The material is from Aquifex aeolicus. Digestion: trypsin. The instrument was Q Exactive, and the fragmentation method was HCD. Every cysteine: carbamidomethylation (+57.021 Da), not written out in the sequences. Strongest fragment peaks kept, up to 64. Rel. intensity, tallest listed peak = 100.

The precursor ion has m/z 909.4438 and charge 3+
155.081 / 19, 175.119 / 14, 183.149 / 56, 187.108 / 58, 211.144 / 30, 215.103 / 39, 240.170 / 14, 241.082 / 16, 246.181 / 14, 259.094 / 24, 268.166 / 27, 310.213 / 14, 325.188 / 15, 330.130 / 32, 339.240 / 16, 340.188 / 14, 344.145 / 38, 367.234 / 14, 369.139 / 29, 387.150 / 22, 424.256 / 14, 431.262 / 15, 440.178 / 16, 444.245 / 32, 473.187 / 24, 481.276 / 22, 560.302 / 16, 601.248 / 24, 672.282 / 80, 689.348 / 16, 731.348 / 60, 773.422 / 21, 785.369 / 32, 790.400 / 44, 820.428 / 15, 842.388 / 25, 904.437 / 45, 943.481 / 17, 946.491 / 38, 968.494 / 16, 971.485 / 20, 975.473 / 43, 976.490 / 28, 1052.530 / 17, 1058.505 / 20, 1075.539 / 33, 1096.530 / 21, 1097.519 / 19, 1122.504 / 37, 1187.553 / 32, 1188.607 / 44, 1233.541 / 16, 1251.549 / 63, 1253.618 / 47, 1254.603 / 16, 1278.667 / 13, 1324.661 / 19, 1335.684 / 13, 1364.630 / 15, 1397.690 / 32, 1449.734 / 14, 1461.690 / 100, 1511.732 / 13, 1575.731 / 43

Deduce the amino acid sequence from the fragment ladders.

The uncharged mass of the precursor at m/z 909.4438 (3+) is 2725.310 Da.

y series from the C-terminal end, starting value H2O + H+ (19.018):
y2 246.181: +227.163 = a mass that would fit K + V
y4 431.262: +185.081 = a mass that would fit A + N, or G + Q
y5 560.302: +129.040 = E
y6 689.348: +129.046 = E
y7 790.400: +101.052 = T
y8 904.437: +114.037 = N
y9 975.473: +71.036 = A
y10 1122.504: +147.031 = M(+15.99)
y11 1251.549: +129.045 = E
y12 1364.630: +113.081 = L/I
y13 1461.690: +97.060 = P
y14 1575.731: +114.041 = N
Delta mass, final y ion to intact peptide (MH+): 1150.59 = a gap of unknown composition

b series from the N-terminal end, starting value H+ (1.007):
b2 215.103: +214.096 = a mass that would fit D + V
b3 344.145: +129.042 = E
b4 473.187: +129.042 = E
b5 601.248: +128.061 = Q
b6 672.282: +71.034 = A
b7 785.369: +113.087 = L/I
b8 842.388: +57.019 = G
b10 1052.530: +210.142 = a mass that would fit L/I + P

Joining the ladders at b 1052.530 and y 1575.731: 99.06 = V

Combined: [214.096 Da]EEQALG[210.142 Da]VNPLEM[Oxidation]ANTEE[185.081 Da][227.163 Da]. These steps give only the mass of each gap. Each L may be isoleucine.

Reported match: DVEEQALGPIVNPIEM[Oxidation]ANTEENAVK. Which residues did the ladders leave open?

214.096 Da is DV, whose residues add up to 214.095.
210.142 Da is PI, whose residues add up to 210.137.
185.081 Da is NA, whose residues add up to 185.080.
227.163 Da is VK, whose residues add up to 227.163.
The peptide's calculated mass is 2725.312 Da.

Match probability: 99%
Peak assignments: y13 1461.69, b6 672.28, y11 1251.55, y13^2 731.35, a2 187.11, int. PI-CO 183.15, y8 904.44, y7 790.40, y9 975.47, y14 1575.73, b2 215.10, b3 344.15, y10 1122.50, y11-CH4SO 1187.55, b7 785.37, y13-CH4SO 1397.69, int. PI 211.14, int. EEQ-H2O 369.14, int. LGP 268.17, b8 842.39, int. EE 259.09, b5 601.25, b4 473.19, int. EEQ 387.15, y10-CH4SO 1058.51, y18^2 971.49, int. GP 155.08, b10 1052.53, int. EE-H2O 241.08, y5 560.30, y11-H2O 1233.54, y6 689.35, y4 431.26, int. NPI 325.19, y12 1364.63, int. GPIV 367.23, int. PIV 310.21, int. PIE 340.19, y2 246.18, int. PIVN 424.26, y14-CH4SO 1511.73